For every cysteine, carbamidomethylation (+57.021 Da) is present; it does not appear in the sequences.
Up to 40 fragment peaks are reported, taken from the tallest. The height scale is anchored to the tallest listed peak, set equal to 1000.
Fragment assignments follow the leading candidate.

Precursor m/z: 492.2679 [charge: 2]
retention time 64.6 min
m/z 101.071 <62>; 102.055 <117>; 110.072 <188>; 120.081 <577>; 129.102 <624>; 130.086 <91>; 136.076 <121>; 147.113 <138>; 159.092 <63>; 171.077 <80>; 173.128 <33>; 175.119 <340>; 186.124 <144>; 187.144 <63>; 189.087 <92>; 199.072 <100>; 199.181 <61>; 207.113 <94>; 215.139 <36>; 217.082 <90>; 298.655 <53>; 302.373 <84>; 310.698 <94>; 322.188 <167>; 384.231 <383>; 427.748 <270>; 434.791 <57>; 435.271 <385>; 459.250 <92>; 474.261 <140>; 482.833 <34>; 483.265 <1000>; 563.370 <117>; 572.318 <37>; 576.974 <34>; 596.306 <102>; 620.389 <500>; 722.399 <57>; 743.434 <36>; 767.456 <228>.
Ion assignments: y1 +R 175.119, y2 +F 322.188, y3 +L 435.271, y4 +K 563.370, y5 +G 620.389, y5^2 310.698, y6 +F 767.456, y6^2 384.231, y7^2 +S 427.748, b2 +ES 217.082, b2-18 199.072, a1 102.055, a2 189.087, precursor-18^2 483.265, int. GK 186.124, imm. F 120.081
Sequence: ESFGKLFR
Confidence: 0.99
PTMs: none
Chemical formula: C46H70N12O12
Calculated mass: 982.5236 Da
Error: -2.4 ppm
Matched intensity: 66%
Bonds covered: 7 of 7
Order not shown by the fragments: none

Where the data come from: Organism of origin: Homo sapiens. Digestion: trypsin. Frag. method: HCD.